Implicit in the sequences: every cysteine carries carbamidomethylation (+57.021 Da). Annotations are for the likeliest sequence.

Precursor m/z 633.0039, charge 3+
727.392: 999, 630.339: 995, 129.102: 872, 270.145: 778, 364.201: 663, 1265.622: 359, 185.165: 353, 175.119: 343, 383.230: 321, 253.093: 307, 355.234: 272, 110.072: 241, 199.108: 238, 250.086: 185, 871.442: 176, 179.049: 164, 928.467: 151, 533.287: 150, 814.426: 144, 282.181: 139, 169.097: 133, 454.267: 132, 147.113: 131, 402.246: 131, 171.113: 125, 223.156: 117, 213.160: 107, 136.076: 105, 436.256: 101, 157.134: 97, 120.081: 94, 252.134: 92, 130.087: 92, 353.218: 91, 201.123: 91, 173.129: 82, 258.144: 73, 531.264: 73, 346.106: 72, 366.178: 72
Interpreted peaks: 175.119 -> y1 +R; 402.246 -> y4 +GAV; 533.287 -> y5 +M; 630.339 -> y6 +P; 727.392 -> y7 +P; 364.201 -> y7++; 814.426 -> y8 +S; 871.442 -> y9 +G; 928.467 -> y10 +G; 213.160 -> b2 +LV; 185.165 -> a2; 171.113 -> internal AV; 199.108 -> internal PT
Assignment: LVKPTTTNNGGSPPMGAVR [firm, 99%]
Modified residues: none | Molecular formula: C80H137N25O26S | Calculated monoisotopic mass: 1895.9887 Da | Bond coverage: 9 of 18 | Neutral mass: 1895.990 Da | Residues whose order the peaks leave open: L1-V2, K3-N9, G16-V18

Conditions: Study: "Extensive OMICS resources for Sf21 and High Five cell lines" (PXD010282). Species listed for the study: Spodoptera frugiperda and Trichoplusia ni. Sample conditions: strain: Sf21; material: cells; extract: tryptic peptides, high pH reversed-phase prefractionated; method: MaxQuant Andromeda peak list, HCD FTMS. enzyme=trypsin. Fragment peaks have been charge-reduced to 1+ wherever their charge could be determined.